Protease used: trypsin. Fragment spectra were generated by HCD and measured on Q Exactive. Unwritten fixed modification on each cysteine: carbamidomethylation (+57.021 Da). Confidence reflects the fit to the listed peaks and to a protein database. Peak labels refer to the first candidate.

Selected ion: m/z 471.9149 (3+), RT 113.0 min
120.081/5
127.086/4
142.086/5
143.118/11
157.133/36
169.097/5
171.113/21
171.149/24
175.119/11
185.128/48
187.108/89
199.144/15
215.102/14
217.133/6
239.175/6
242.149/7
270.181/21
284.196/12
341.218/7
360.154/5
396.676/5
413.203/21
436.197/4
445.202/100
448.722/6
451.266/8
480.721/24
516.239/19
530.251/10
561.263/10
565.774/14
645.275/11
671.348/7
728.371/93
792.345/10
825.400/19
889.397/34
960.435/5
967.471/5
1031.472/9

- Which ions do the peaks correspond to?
  175.119 = y1 +R, 530.251 = y4 +HM(ox)A, 645.275 = y5 +D, 792.345 = y6 +F, 396.676 = y6++, 889.397 = y7 +P, 445.202 = y7++, 960.435 = y8 +A, 480.721 = y8++, 1031.472 = y9 +A, 516.239 = y9++, 565.774 = y10++ +V, 185.128 = b2 +LA, 284.196 = b3 +V, 825.400 = y7-CH4SO, 413.203 = y7-CH4SO++, 436.197 = y7-H2O++, 448.722 = y8-CH4SO++, 967.471 = y9-CH4SO, 157.133 = a2, 143.118 = internal AV-CO, 169.097 = internal AP, 171.113 = internal AV, 171.149 = internal VV-CO, 199.144 = internal VV, 242.149 = internal VAA, 270.181 = internal AVV, 341.218 = internal AVVA, 360.154 = internal PFD, 120.081 = Imm-F

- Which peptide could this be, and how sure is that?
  {"LAVVAAPFDHM(ox)AR": "secure"}

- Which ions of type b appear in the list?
  b2 and b3.